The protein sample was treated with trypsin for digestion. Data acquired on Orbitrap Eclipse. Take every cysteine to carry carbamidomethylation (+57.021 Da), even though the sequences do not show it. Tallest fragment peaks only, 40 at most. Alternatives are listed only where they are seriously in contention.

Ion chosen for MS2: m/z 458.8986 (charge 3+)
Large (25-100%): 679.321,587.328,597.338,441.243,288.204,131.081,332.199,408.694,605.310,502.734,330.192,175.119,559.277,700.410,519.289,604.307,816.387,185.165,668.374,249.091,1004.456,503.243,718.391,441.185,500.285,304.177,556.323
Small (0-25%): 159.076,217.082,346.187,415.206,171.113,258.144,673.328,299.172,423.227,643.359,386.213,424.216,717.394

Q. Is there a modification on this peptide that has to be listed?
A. No, there is none to report.

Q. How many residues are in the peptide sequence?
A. It has 13 residues.

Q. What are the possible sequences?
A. SAVLSTHCSTVGR
Match probability: 99%

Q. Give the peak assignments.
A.
m/z 131.081: a2
m/z 159.076: b2
m/z 175.119: y1
m/z 258.144: b3
m/z 408.694: y7++
m/z 502.734: y9++
m/z 519.289: y5
m/z 559.277: y10++
m/z 679.321: y6
m/z 816.387: y7
m/z 1004.456: y9

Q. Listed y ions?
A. y1, y5, y6, y7, y9 and y10.